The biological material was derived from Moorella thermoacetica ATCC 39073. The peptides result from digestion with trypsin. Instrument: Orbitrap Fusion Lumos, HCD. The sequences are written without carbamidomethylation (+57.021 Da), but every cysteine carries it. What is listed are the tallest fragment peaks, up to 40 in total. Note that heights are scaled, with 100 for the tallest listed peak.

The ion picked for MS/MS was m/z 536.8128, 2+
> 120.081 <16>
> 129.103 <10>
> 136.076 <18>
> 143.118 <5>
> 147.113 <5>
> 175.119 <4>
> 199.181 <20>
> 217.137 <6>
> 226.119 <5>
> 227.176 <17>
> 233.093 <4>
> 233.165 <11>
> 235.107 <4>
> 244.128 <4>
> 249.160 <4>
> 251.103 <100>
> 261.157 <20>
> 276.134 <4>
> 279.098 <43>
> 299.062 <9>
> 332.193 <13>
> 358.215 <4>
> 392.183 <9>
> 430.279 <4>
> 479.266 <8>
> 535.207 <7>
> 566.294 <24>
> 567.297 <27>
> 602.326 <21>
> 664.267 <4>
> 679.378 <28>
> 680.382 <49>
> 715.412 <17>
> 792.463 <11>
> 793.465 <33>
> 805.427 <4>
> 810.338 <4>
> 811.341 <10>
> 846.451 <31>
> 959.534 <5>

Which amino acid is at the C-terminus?
R, arginine.

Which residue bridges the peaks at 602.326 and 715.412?
Subtraction gives 113.086, which matches the residue mass of leucine or isoleucine (L/I) (113.084).

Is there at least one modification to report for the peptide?
No, none.

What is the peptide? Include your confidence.
ILMIGDVVGR [very strong, 99%]

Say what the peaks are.
y1	175.119
a2	199.181
b2	227.176
b3	358.215
y4	430.279
y6	602.326
y7	715.412
y8	846.451
y9	959.534

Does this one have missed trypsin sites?
No.

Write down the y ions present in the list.
y1, y4, y6, y7, y8 and y9.

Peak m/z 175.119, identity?
You are looking at y1 at m/z 175.119, which corresponds to the last residue (R), charge 1+.

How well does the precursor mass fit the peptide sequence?
Theoretical m/z = 536.8128, thus error = 0.0 ppm.